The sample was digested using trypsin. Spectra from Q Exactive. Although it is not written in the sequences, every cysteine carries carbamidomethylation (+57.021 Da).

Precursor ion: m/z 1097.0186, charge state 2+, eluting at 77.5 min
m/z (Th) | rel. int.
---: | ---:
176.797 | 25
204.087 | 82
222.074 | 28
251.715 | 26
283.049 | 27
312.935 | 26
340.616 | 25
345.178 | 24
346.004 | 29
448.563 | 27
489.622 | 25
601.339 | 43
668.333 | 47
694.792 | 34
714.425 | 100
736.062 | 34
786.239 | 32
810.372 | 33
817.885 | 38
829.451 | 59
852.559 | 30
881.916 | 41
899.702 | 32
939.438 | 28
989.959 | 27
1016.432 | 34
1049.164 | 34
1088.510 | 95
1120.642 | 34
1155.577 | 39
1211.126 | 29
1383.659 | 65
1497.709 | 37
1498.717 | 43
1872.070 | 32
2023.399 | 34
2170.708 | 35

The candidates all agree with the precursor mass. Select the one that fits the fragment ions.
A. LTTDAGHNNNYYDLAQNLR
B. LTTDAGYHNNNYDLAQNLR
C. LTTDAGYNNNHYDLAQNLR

A
Number of matched b and y ions: 10 for A, 7 for B and 7 for C.

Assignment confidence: firm
Fragment matches: y5 (601.339) | y6 (714.425) | b8 (810.372) | y13++ (817.885) | y7 (829.451) | y15++ (881.916) | y17++ (989.959) | precursor-NH3++ (1088.510) | y9 (1155.577) | y11 (1383.659) | y12 (1497.709) | y12 isotope (1498.717)